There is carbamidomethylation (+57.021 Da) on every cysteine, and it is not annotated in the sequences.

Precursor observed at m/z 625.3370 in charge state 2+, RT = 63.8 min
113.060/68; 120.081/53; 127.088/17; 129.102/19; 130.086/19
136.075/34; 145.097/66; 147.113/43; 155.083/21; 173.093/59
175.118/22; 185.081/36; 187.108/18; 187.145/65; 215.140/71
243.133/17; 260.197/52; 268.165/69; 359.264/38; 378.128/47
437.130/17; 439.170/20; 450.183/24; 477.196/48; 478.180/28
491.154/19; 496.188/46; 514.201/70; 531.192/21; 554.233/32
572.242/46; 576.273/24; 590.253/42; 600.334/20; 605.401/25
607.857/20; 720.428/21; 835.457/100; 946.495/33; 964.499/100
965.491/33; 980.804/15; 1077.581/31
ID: ATLEN[Deamidated]DFVVLK, firm
Elemental formula: C57H92N12O19
Calculated monoisotopic mass: 1248.6602 Da
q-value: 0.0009
Species: Homo sapiens
Observed mass: 1248.659 Da
Order not shown by the fragments: A1-T2, F7-V8
Annotated peaks: 120.081: F immonium, 129.102: y1-H2O, 130.086: y1-NH3, 145.097: a2, 147.113: y1, 155.083: b2-H2O, 173.093: b2, 187.145: int(TL-CO), 215.140: int(TL), 243.133: int(LE), 260.197: y2, 268.165: b3-H2O, 359.264: y3, 378.128: int(N[Deamidated]DF), 477.196: int(N[Deamidated]DFV), 605.401: y5, 720.428: y6, 835.457: y7, 946.495: y8-H2O, 964.499: y8, 1077.581: y9

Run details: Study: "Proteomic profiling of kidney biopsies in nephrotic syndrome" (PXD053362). Origin (species): Homo sapiens. Protease for the digest: trypsin. Acquired on Orbitrap Exploris 480 with HCD.